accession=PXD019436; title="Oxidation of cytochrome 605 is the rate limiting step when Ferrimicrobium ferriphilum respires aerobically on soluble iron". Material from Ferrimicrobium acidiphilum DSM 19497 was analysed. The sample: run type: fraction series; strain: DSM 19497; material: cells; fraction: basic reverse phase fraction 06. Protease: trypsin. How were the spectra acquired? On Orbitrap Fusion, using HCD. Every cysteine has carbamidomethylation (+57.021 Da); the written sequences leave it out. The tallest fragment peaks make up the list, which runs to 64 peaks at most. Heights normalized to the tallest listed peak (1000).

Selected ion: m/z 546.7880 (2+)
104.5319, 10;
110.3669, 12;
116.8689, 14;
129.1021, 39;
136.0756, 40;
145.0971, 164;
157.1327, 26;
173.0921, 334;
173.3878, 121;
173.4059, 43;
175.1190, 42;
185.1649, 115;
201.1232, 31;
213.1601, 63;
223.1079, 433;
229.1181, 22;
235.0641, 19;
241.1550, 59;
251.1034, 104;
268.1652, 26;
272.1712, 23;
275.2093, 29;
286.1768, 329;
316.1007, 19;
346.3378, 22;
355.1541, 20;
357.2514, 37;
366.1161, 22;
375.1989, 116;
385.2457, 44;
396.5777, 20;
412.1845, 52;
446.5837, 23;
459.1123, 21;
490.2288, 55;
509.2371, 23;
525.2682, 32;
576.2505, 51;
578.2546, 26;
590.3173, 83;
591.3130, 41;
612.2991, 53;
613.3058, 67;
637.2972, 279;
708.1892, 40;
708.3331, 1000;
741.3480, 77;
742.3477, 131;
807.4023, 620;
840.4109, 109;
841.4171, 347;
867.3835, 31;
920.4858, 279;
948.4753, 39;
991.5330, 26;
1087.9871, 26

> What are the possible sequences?
TALVAFDAER
P(correct): 99%

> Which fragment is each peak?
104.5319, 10 ?;
110.3669, 12 ?;
116.8689, 14 ?;
129.1021, 39 ?;
136.0756, 40 ?;
145.0971, 164 a2;
157.1327, 26 ?;
173.0921, 334 b2;
173.3878, 121 ?;
173.4059, 43 ?;
175.1190, 42 y1;
185.1649, 115 int(LV-CO);
201.1232, 31 ?;
213.1601, 63 int(LV);
223.1079, 433 ?;
229.1181, 22 ?;
235.0641, 19 ?;
241.1550, 59 ?;
251.1034, 104 ?;
268.1652, 26 b3-H2O;
272.1712, 23 ?;
275.2093, 29 ?;
286.1768, 329 b3;
316.1007, 19 ?;
346.3378, 22 ?;
355.1541, 20 ?;
357.2514, 37 a4;
366.1161, 22 ?;
375.1989, 116 y3;
385.2457, 44 b4;
396.5777, 20 ?;
412.1845, 52 ?;
446.5837, 23 ?;
459.1123, 21 ?;
490.2288, 55 y4;
509.2371, 23 ?;
525.2682, 32 ?;
576.2505, 51 ?;
578.2546, 26 ?;
590.3173, 83 ?;
591.3130, 41 ?;
612.2991, 53 ?;
613.3058, 67 ?;
637.2972, 279 y5;
708.1892, 40 ?;
708.3331, 1000 y6;
741.3480, 77 ?;
742.3477, 131 ?;
807.4023, 620 y7;
840.4109, 109 ?;
841.4171, 347 ?;
867.3835, 31 ?;
920.4858, 279 y8;
948.4753, 39 ?;
991.5330, 26 y9;
1087.9871, 26 ?

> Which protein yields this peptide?
Cysteine--tRNA ligase (cysS1, A0A0D8FWK9), residues 283 to 292.

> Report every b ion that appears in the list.
b2, b3 and b4.

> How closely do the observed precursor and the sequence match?
Theory gives m/z 546.7878; the error is then +0.3 ppm.

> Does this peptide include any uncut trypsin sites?
No.